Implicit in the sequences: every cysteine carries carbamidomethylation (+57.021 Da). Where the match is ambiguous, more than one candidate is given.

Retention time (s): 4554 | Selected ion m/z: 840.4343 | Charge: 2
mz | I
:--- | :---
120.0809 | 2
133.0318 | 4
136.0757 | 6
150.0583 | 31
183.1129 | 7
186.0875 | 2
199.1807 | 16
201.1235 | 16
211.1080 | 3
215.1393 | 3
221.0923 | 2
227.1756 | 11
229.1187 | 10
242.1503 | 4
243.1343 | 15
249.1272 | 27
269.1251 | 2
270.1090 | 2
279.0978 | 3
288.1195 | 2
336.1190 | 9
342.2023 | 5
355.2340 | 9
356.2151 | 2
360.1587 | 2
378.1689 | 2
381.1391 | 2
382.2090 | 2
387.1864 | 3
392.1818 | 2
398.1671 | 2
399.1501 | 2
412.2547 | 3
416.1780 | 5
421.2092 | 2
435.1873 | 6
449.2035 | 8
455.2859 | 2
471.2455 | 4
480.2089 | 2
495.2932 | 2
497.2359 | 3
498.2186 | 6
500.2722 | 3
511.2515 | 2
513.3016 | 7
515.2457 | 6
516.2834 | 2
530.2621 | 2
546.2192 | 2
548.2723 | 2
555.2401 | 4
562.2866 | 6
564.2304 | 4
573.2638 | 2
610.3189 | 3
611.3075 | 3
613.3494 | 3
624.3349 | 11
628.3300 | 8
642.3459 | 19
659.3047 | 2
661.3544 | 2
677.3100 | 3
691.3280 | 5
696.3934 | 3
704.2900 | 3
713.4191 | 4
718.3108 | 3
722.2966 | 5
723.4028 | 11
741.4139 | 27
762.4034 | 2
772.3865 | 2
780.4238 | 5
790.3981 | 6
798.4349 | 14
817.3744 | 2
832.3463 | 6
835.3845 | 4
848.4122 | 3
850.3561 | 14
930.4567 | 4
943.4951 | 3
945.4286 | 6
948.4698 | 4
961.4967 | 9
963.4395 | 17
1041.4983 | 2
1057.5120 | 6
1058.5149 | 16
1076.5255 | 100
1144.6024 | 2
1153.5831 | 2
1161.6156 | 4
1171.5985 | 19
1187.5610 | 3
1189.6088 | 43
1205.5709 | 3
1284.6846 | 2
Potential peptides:
1) IIQGTEVGYDLIEVM, 99%
Molecular formula: C75H122N16O25S; Intensity explained: 72%; Backbone bonds with an ion: 13 of 14; Precursor neutral mass: 1678.854 Da; Peptide ends: one end was not made by the enzyme; Order taken from the database: none
Labelled peaks:
| m/z | ion |
|---|---|
| 136.08 | imm Y |
| 150.06 | y1 |
| 186.09 | internal-QG |
| 199.18 | a2 |
| 201.12 | internal-EV-28 |
| 211.11 | internal-EV-18 |
| 215.14 | internal-IE-28 |
| 221.09 | internal-GY |
| 227.18 | b2 |
| 229.12 | internal-EV |
| 242.15 | internal-IQ |
| 243.13 | internal-IE |
| 249.13 | y2 |
| 270.11 | internal-GTE-18 |
| 279.10 | internal-YD |
| 288.12 | internal-GTE |
| 336.12 | internal-GYD |
| 342.20 | internal-DLI |
| 355.23 | b3 |
| 356.22 | internal-LIE |
| 360.16 | y3-18 |
| 378.17 | y3 |
| 387.19 | internal-GTEV |
| 392.18 | internal-YDL |
| 412.25 | b4 |
| 416.18 | internal-QGTE |
| 435.19 | internal-VGYD |
| 449.20 | internal-EVGY |
| 455.29 | internal-LIEV |
| 471.25 | internal-DLIE |
| 495.29 | b5-18 |
| 513.30 | b5 |
| 624.33 | b6-18 |
| 642.35 | b6 |
| 713.42 | a7 |
| 723.40 | b7-18 |
| 741.41 | b7 |
| 780.42 | b8-18 |
| 798.43 | b8 |
| 943.50 | b9-18 |
| 961.50 | b9 |
| 1058.51 | b10-18 |
| 1076.53 | b10 |
| 1161.62 | a11 |
| 1171.60 | b11-18 |
| 1189.61 | b11 |
| 1284.68 | b12-18 |

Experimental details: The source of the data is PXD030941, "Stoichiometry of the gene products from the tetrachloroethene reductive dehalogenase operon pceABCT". Cleaved with trypsin. Which instrument? Orbitrap Exploris 480.